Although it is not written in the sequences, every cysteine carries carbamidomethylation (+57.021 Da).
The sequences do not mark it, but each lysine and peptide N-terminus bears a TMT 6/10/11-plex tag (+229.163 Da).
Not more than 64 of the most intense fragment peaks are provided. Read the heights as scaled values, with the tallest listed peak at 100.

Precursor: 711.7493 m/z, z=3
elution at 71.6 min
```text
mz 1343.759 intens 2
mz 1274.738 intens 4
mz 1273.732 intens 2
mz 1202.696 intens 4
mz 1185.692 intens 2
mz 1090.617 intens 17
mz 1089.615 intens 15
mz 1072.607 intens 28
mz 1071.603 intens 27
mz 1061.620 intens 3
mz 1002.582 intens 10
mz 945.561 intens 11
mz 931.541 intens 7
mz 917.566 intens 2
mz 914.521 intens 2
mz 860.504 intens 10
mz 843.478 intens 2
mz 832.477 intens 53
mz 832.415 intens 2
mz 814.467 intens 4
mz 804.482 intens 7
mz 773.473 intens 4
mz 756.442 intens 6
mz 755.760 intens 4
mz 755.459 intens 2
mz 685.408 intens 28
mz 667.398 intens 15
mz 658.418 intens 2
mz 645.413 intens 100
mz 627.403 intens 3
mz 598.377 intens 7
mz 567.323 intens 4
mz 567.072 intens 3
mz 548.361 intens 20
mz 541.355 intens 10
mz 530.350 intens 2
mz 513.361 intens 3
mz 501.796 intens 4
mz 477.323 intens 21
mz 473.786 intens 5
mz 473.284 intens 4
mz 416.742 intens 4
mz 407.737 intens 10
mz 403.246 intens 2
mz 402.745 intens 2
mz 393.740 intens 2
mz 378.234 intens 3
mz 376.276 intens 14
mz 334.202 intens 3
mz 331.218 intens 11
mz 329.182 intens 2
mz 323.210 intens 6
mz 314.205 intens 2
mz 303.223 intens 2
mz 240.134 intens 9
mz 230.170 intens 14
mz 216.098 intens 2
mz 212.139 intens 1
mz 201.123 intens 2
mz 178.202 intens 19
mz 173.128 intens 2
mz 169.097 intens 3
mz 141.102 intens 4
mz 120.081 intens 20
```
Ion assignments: y1 at 376.276 | y2 at 477.323 | y3 at 548.361 | y4 at 645.413 | y4++ at 323.210 | y5 at 773.473 | y6 at 860.504 | y7 at 931.541 | b1 at 331.218 | b3 at 541.355 | b4 at 598.377 | b5 at 685.408 | b6 at 832.477 | b7 at 945.561 | b8 at 1002.582 | b9 at 1089.615 | b10 at 1202.696 | b11 at 1273.732 | y3-H2O at 530.350 | y4-H2O at 627.403 | y4-H2O++ at 314.205 | y5-H2O at 755.459 | y5-NH3 at 756.442 | y5-H2O++ at 378.234 | y6-NH3 at 843.478 | y7-NH3 at 914.521 | b5-H2O at 667.398 | b6-H2O at 814.467 | b9-H2O at 1071.603 | a1 at 303.223 | a3 at 513.361 | a6 at 804.482 | a7 at 917.566 | a9 at 1061.620 | int. PA-CO at 141.102 | int. PA at 169.097 | int. SL-CO at 173.128 | int. SL at 201.123 | int. SQ at 216.098 | int. GSLA at 329.182 | immonium F at 120.081 | whole tag at 230.170 | b9-H2O iso1 at 1072.607 | b9 iso1 at 1090.617
Match: TPIGSFLGSLASQPATK
Confidence in the match: 99%
Precursor error: +0.6 ppm
Explained intensity: 85%
Bond coverage: 15 of 16
Protein match: Acetyl-CoA acetyltransferase, mitochondrial (Acat1, Q8QZT1)
Position in protein: 47-63
Species: Mus musculus
Order not shown by the fragments: P2-I3

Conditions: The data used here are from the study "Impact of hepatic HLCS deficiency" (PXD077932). Sample origin: Mus musculus. The digest was prepared with trypsin. Instrument: Orbitrap Fusion Lumos; fragmentation: HCD.